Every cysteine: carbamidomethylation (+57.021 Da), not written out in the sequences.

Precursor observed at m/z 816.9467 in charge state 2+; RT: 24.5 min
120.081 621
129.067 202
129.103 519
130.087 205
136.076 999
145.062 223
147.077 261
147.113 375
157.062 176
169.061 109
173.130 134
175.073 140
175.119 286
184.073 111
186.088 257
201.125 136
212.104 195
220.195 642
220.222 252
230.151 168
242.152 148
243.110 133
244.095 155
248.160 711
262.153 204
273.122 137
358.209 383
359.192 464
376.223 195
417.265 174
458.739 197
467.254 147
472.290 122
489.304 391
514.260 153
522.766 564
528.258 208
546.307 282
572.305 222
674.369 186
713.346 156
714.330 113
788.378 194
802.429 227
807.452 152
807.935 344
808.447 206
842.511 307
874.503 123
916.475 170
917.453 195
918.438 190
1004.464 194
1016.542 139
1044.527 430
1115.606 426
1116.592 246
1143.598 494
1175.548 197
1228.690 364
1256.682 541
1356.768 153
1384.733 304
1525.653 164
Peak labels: imm F = 120.081, y1-H2O = 129.103, y1-NH3 = 130.087, y1 = 147.113, y2-H2O = 230.151, y2 = 248.160, y3-H2O = 359.192, b3 = 417.265, b7 2+ = 458.739, b8-NH3 2+ = 514.260, b8 2+ = 522.766, b4 = 546.307, b9 2+ = 572.305, b5 = 674.369, b6 = 802.429, precursor-H2O 2+ = 807.935, b7 = 916.475, b8 = 1044.527, a9 = 1115.606, b9 = 1143.598, a10 = 1228.690, b10 = 1256.682
Sequence: RFLEQQNQVLETK (0.90)
Calculated mass: 1631.8631 Da; Share of listed intensity explained: 46%; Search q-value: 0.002; Residues the ladder does not order: R1-L3

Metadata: Digest: trypsin. For these measurements the instrument was Q Exactive HF and fragmentation was done by HCD.